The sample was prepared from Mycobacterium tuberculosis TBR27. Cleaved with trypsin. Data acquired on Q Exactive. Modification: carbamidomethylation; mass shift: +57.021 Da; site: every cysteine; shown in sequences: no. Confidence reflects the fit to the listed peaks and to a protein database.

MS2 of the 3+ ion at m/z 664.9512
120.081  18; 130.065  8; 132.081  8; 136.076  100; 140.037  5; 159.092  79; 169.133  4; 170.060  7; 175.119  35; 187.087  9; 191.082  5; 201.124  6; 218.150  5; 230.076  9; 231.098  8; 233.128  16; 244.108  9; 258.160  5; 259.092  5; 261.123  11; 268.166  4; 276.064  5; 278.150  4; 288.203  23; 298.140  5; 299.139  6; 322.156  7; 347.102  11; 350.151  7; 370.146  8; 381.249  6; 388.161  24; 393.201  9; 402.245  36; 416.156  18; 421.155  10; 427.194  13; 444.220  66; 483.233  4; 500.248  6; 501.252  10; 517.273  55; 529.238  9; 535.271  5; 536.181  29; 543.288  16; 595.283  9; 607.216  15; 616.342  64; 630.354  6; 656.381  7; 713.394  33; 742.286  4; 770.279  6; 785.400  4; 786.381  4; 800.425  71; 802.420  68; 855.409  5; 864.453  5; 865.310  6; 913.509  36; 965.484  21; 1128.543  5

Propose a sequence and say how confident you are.
EEPYCDAYYWVDNLR
Posterior probability: 99%

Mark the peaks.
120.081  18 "n/a"; 130.065  8 "n/a"; 132.081  8 "n/a"; 136.076  100 "imm Y"; 140.037  5 "n/a"; 159.092  79 "imm W"; 169.133  4 "n/a"; 170.060  7 "n/a"; 175.119  35 "y1"; 187.087  9 "n/a"; 191.082  5 "n/a"; 201.124  6 "n/a"; 218.150  5 "n/a"; 230.076  9 "internal DN"; 231.098  8 "a2"; 233.128  16 "internal PY-CO"; 244.108  9 "n/a"; 258.160  5 "n/a"; 259.092  5 "b2"; 261.123  11 "internal PY"; 268.166  4 "n/a"; 276.064  5 "internal CD"; 278.150  4 "n/a"; 288.203  23 "y2"; 298.140  5 "n/a"; 299.139  6 "n/a"; 322.156  7 "internal YW-CO"; 347.102  11 "internal CDA"; 350.151  7 "internal YW"; 370.146  8 "n/a"; 381.249  6 "n/a"; 388.161  24 "n/a"; 393.201  9 "y6-NH3++"; 402.245  36 "y3"; 416.156  18 "n/a"; 421.155  10 "internal PYC"; 427.194  13 "n/a"; 444.220  66 "n/a"; 483.233  4 "n/a"; 500.248  6 "y4-NH3"; 501.252  10 "n/a"; 517.273  55 "y4"; 529.238  9 "n/a"; 535.271  5 "n/a"; 536.181  29 "internal PYCD"; 543.288  16 "n/a"; 595.283  9 "n/a"; 607.216  15 "internal PYCDA"; 616.342  64 "y5"; 630.354  6 "n/a"; 656.381  7 "n/a"; 713.394  33 "n/a"; 742.286  4 "n/a"; 770.279  6 "internal PYCDAY"; 785.400  4 "y6-NH3"; 786.381  4 "n/a"; 800.425  71 "n/a"; 802.420  68 "y6"; 855.409  5 "n/a"; 864.453  5 "n/a"; 865.310  6 "b7"; 913.509  36 "n/a"; 965.484  21 "y7"; 1128.543  5 "y8"

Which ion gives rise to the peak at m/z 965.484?
That's y7 at m/z 965.484, in other words the last 7 residues (YWVDNLR), charge 1+.

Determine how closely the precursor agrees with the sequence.
Calc. m/z 664.9526, error -2.1 ppm.